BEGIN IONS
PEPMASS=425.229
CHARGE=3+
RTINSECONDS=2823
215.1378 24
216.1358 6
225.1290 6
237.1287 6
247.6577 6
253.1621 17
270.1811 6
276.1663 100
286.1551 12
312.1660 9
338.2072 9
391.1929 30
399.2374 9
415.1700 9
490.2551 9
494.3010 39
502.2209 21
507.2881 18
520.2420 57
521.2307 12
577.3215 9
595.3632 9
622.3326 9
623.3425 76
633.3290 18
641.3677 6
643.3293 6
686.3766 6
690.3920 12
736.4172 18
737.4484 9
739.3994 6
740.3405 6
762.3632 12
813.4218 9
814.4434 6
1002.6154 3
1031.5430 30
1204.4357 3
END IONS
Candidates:
#1 ELLRELEDTR (confidence 99%)
Modified residues: none
Molecular formula: C53H92N16O20
Monoisotopic mass: 1272.6674 Da
Explained intensity: 66%
Stretches of unproven order: E1-L2, L3-R4, T9-R10
Fragment annotation: y(2) at 276.1663 | y(3) at 391.1929 | y(4) at 520.2420 | y(5) at 633.3290 | y(6) at 762.3632 | y(8) at 1031.5430 | b(5) at 641.3677 | y(4)-H2O at 502.2209 | b(3)-H2O at 338.2072 | b(4)-H2O at 494.3010 | b(4)-H2O²⁺ at 247.6577 | b(5)-H2O at 623.3425 | a(2) at 215.1378 | internal LRE at 399.2374

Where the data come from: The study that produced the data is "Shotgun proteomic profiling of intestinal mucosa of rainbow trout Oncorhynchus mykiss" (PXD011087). Sample: Oncorhynchus mykiss. Conditions of this sample: material: posterior intestinal mucosa; treatment: mock exposure (sterile tryptic soya broth); time: 3 days post exposure; extract: FASP tryptic digest. The sample was digested using trypsin. The instrument in this experiment was TripleTOF 5600.